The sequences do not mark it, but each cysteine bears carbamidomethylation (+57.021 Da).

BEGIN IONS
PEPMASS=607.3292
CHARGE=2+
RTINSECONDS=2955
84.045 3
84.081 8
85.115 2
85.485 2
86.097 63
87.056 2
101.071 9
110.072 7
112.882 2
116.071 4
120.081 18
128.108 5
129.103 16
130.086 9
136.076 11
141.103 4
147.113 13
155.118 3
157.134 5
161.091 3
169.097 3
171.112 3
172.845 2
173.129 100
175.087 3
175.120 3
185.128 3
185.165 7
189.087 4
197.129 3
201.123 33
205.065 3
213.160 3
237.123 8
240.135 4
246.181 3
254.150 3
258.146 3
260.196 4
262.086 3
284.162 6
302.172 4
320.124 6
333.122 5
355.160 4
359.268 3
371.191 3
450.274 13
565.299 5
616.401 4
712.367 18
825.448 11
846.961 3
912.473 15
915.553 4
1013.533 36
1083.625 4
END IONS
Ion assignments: 147.113 y_1 +K, 246.181 y_2 +V, 450.274 y_4 +GF, 565.299 y_5 +D, 712.367 y_6 +F, 825.448 y_7 +L, 912.473 y_8 +S, 1013.533 y_9 +T, 201.123 b_2 +TV, 302.172 b_3 +T, 129.103 y_1-H2O, 130.086 y_1-NH3, 284.162 b_3-H2O, 371.191 b_4-H2O, 173.129 a_2, 161.091 internal TS-CO, 189.087 internal TS, 320.124 internal FDG, 84.081 Imm-K-NH3, 86.097 Imm-L/I, 120.081 Imm-F
Candidate: TVTSLFDGFVK
Confidence: near certain, 99%
Elemental formula: C57H88N12O17
Error: +4.0 ppm
Bonds covered: 8 of 10
Protein's organism: Anaerostipes caccae
Probably mixed in: M[Oxidation]GGALSTTPAADLGSIVIK, charge 3, m/z 606.66; its peaks: 205.065 b_2, 260.196 y_2, 262.086 b_3, 333.122 b_4, 359.268 y_3, 616.401 y_6, 915.553 y_9

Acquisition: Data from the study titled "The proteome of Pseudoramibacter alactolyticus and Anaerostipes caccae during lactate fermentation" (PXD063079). The study's record names Anaerostipes caccae and Pseudoramibacter alactolyticus. The sample: material: cells; time: mid-exponential phase. Protease: trypsin. Acquisition details: instrument Q Exactive, fragmentation HCD.